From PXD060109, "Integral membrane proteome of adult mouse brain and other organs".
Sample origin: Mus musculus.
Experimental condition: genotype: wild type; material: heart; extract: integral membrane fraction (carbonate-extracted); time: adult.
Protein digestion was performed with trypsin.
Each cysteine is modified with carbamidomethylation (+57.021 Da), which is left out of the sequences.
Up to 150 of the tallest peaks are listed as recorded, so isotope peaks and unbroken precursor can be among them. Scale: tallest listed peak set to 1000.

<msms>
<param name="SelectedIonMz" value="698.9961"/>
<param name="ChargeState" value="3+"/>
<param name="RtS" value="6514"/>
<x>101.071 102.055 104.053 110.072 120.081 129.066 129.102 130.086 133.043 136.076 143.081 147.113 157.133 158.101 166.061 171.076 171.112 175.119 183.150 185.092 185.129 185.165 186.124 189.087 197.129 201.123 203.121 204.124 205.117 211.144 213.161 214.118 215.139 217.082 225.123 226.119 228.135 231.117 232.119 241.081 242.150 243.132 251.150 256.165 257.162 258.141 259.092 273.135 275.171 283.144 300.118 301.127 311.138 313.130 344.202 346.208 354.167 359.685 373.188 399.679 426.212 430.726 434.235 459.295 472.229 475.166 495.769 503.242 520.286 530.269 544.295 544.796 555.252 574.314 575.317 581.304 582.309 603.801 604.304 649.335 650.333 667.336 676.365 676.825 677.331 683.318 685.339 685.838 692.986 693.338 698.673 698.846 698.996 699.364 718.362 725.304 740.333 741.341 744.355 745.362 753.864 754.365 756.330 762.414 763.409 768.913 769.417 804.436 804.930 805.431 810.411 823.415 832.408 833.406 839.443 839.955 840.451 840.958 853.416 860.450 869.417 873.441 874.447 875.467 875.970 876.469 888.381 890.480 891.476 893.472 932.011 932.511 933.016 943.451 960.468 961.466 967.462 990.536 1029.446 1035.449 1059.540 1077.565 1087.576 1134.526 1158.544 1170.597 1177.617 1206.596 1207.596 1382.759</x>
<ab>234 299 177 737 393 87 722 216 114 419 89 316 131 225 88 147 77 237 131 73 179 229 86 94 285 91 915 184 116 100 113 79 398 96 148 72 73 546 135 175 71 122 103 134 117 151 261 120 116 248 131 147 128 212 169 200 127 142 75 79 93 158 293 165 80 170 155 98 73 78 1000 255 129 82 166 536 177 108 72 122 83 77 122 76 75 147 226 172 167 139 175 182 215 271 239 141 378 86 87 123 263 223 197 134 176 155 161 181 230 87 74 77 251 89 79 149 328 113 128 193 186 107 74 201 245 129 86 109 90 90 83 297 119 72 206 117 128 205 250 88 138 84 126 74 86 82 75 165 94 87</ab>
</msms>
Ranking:
  [+27.9949]-HFIEQGINVCLCQSYAK, 0.90
Error: +0.1 ppm; Explained intensity: 23%; Cleavages seen: 12 of 16; From protein: Aspartate aminotransferase, mitochondrial (Got2, P05202); Residues: 263-279
What each peak is: 101.071 immonium Q, 102.055 immonium E, 110.072 immonium H, 120.081 immonium F, 129.102 y1-H2O, 130.086 y1-NH3, 133.043 immonium C(cam), 136.076 immonium Y, 147.113 y1, 166.061 b1, 201.123 y2-NH3, 313.130 b2, 373.188 int(VCL), 426.212 b3, 555.252 b4, 683.318 b5, 692.986 prec-H2O^3+, 698.996 prec^3+, 740.333 b6, 741.341 b6 isotope, 756.330 y6, 853.416 b7, 869.417 y7, 967.462 b8, 1029.446 y8